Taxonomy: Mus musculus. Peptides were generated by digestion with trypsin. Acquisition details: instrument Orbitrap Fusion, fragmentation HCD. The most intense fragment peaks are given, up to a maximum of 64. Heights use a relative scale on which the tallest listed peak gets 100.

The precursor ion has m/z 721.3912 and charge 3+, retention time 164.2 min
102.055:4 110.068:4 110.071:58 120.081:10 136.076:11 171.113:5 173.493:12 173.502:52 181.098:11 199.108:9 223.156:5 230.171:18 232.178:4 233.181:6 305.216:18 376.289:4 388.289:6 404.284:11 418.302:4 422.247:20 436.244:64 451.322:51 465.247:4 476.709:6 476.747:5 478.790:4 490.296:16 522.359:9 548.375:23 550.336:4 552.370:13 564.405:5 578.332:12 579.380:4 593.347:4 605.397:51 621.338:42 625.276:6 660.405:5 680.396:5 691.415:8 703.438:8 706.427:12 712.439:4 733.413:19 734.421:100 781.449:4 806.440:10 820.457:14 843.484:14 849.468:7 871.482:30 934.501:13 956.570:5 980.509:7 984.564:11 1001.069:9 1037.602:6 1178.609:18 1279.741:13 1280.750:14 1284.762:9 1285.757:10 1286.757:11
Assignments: 451.32: y_1 +K(tmtpro), 548.38: y_2 +P, 605.40: y_3 +G, 849.47: y_5 +EN(deam), 980.51: y_6 +M, 1178.61: y_8 +PT, 490.30: b_2 +(tmtpro)-GQ, 621.34: b_3 +M, 734.42: b_4 +L, 871.48: b_5 +H, 436.24: b_5 2+, 984.56: b_6 +I, 593.35: a_3, 706.43: a_4, 843.48: a_5, 956.57: a_6, 171.11: internal PT-CO, 181.10: internal PT-H2O, 199.11: internal PT, 102.06: imm. E, 110.07: imm. H, 305.22: tag ion
Candidate sequences: {"(tmtpro)-GQMLHIPTMEN(deam)GPK(tmtpro)": "high"}
Mods: a TMTpro tag on the N-terminus, deamidation on N11 and a TMTpro tag on K14
Monoisotopic mass: 2161.1521 Da
Intensity explained: 58%
Cleavages seen: 10 of 13
Neutral mass: 2161.152 Da
Stretches of unproven order: G1-Q2, P7-T8, E10-N11